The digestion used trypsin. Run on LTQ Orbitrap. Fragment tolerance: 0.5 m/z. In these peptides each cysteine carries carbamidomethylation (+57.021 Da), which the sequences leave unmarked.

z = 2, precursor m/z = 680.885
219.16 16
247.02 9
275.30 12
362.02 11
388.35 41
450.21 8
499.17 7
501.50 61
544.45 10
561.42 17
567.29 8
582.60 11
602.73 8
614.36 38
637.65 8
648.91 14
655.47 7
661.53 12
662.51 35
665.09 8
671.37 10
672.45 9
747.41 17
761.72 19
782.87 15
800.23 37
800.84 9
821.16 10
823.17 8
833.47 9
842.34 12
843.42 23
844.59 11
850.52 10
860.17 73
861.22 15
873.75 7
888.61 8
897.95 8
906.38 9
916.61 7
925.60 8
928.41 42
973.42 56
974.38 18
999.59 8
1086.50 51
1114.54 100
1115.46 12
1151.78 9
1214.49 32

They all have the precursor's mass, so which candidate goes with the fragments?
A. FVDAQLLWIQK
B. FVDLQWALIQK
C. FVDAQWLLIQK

Answer: C

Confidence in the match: 99%
Annotated peaks: 275.30: y2 +QK, 388.35: y3 +I, 501.50: y4 +L, 614.36: y5 +L, 800.23: y6 +W, 928.41: y7 +Q, 999.59: y8 +A, 1114.54: y9 +D, 247.02: b2 +FV, 362.02: b3 +D, 561.42: b5 +AQ, 747.41: b6 +W, 860.17: b7 +L, 973.42: b8 +L, 1086.50: b9 +I, 1214.49: b10 +Q, 842.34: b7-18, 843.42: b7-17, 219.16: a2, 844.59: b7-17+i, 861.22: b7+i, 974.38: b8+i, 1115.46: y9+i